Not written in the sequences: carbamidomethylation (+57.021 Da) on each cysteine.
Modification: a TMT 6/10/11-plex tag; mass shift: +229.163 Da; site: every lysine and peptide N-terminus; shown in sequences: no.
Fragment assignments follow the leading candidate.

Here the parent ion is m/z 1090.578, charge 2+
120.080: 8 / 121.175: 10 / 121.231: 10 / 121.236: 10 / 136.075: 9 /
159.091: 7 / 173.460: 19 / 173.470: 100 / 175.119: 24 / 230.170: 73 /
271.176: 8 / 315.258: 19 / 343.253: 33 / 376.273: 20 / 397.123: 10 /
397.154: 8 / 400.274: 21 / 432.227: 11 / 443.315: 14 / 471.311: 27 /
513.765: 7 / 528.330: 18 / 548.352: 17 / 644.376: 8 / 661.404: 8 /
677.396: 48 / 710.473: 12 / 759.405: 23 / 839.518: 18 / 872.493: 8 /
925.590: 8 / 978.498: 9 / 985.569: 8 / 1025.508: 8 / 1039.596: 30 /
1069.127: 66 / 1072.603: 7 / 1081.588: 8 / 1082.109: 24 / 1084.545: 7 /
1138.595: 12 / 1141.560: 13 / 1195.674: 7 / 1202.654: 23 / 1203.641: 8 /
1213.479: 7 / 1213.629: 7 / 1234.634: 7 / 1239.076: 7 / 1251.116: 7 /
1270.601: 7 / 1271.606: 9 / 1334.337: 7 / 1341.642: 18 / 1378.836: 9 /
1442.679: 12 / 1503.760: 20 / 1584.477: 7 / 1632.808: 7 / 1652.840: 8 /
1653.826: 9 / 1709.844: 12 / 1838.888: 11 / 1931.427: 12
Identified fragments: 175.119 (y(1)) | 548.352 (y(4)) | 677.396 (y(5)) | 978.498 (y(7)) | 1141.560 (y(8)) | 1270.601 (y(9)) | 1341.642 (y(10)) | 1442.679 (y(11)) | 1652.840 (y(13)) | 1709.844 (y(14)) | 343.253 (b(1)) | 400.274 (b(2)) | 471.311 (b(3)) | 528.330 (b(4)) | 839.518 (b(7)) | 1039.596 (b(9)) | 1202.654 (b(10)) | 1503.760 (b(12)) | 1632.808 (b(13)) | 271.176 (y(2)-NH3) | 315.258 (a(1)) | 443.315 (a(3)) | 120.080 (Imm-F) | 136.075 (Imm-Y) | 159.091 (Imm-W) | 230.170 (intact tag) | 1271.606 (y(9)+i)
Best hit: LGAGPLTAEYWDEFLLR (99%)
Chemical formula: C100[13C]4H155N22[15N]O28; Theoretical neutral mass: 2179.1516 Da; Matched intensity: 50%; Cleavages seen: 12 of 16; From protein: Hypercellular protein hypA-like protein (CTHT_0028180, G0S7H7); Species: Chaetomium thermophilum; Neutral mass: 2179.141 Da; Residues whose order the peaks leave open: P5-L6, W11-D12, F14-L16

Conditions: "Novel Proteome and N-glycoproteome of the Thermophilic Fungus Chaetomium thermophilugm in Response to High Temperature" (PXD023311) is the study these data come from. Species: Thermochaetoides thermophila. Conditions of this sample: strain: CGMCC 3.17990; material: mycelium; medium: CCM medium; time: 3 days growth; temperature: 30, 50 and 55 °C mixed in one TMT set; fraction: 9. Proteolysis was carried out with trypsin. The fragmentation method was HCD, and the measurements were made on Q Exactive Plus.